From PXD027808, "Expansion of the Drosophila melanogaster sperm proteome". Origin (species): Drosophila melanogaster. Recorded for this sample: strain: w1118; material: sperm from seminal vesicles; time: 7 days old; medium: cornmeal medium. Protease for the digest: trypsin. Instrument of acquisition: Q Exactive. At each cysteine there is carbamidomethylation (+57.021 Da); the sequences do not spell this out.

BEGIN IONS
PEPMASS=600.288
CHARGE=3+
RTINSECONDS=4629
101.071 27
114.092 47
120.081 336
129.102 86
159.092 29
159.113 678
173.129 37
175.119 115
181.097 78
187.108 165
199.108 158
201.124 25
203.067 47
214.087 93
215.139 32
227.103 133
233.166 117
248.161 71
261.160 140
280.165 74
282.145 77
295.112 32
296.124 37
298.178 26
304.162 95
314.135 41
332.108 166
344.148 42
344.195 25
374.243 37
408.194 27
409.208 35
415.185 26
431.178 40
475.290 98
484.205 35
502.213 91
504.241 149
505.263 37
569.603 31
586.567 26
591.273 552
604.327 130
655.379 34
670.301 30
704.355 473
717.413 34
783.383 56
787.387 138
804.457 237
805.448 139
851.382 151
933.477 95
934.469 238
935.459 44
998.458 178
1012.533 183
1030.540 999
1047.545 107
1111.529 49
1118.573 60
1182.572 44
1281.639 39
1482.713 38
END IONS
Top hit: SVSDEVAIFM(ox)ISAEER (secure, 99%)
Formula: C76H123N19O29S
Protein: Male fertility factor kl3 (kl-3, A8Y5B7)
Location: 164-179
Organism: Drosophila melanogaster
Precursor neutral mass: 1797.842 Da
Stretches of unproven order: S1-V2, S3-E5, A13-E14
Peaks accounted for: a2 (159.113); y5 (591.273); y6 (704.355); F immonium (120.081); y8 (998.458); internal SDE (332.108); b2 (187.108); y7 (851.382); y4 (504.241); internal IF (261.160); y7-CH4SO (787.387); internal IF-CO (233.166); y1 (175.119); y9-CH4SO (1047.545); y2 (304.162); y10-CH4SO (1118.573); b8-H2O (783.383); y9 (1111.529); internal SD (203.067); y10 (1182.572); internal VSDE (431.178); y11 (1281.639); internal IS-CO (173.129); internal FM(ox) (295.112); b7-H2O (670.301); internal IFM(ox) (408.194); internal IS (201.124)